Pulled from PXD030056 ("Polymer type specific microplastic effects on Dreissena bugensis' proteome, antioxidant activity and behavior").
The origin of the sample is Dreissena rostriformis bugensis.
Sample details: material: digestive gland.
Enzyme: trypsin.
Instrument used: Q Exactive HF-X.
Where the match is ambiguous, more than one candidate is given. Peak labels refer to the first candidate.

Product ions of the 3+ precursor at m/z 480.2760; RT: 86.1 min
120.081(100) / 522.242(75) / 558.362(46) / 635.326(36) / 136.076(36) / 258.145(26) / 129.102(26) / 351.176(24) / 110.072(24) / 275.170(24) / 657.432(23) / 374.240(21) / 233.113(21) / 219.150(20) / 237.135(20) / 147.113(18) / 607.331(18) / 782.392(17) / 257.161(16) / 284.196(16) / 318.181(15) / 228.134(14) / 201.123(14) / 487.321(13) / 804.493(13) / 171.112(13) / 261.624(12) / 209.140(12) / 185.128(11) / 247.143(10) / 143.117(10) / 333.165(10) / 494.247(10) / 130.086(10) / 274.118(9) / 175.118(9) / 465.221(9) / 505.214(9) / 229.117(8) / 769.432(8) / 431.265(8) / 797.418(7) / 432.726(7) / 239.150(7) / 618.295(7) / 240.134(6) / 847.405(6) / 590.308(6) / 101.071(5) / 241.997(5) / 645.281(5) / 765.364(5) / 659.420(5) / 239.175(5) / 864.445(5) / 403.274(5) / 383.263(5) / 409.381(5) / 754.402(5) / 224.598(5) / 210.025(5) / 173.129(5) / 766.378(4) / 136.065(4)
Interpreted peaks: 101.071 (Imm-Q) | 110.072 (Imm-H) | 120.081 (Imm-F) | 129.102 (y1-H2O) | 130.086 (y1-NH3) | 143.117 (int GL-CO) | 147.113 (y1) | 171.112 (int GL) | 185.128 (int AL) | 209.140 (a2) | 219.150 (int FV-CO) | 224.598 (b4-NH3 2+) | 228.134 (int VQ) | 233.113 (b4 2+) | 237.135 (b2) | 247.143 (int FV) | 257.161 (y2-H2O) | 258.145 (y2-NH3) | 261.624 (b5 2+) | 275.170 (y2) | 284.196 (int VAL) | 318.181 (int GLF) | 333.165 (b3-H2O) | 351.176 (b3) | 374.240 (y3) | 383.263 (int VALV) | 431.265 (int LFVA) | 432.726 (b8-NH3 2+) | 465.221 (b4) | 487.321 (y4) | 494.247 (a5) | 505.214 (b5-NH3) | 522.242 (b5) | 558.362 (y5) | 607.331 (a6) | 618.295 (b6-NH3) | 635.326 (b6) | 657.432 (y6) | 754.402 (a7) | 765.364 (b7-NH3) | 782.392 (b7) | 804.493 (y7) | 864.445 (b8-NH3)
Match: HVNNGLFVALVQK (firm, 99%)
Formula: C66H107N19O17
Matched intensity: 83%
Bonds covered: 11 of 12
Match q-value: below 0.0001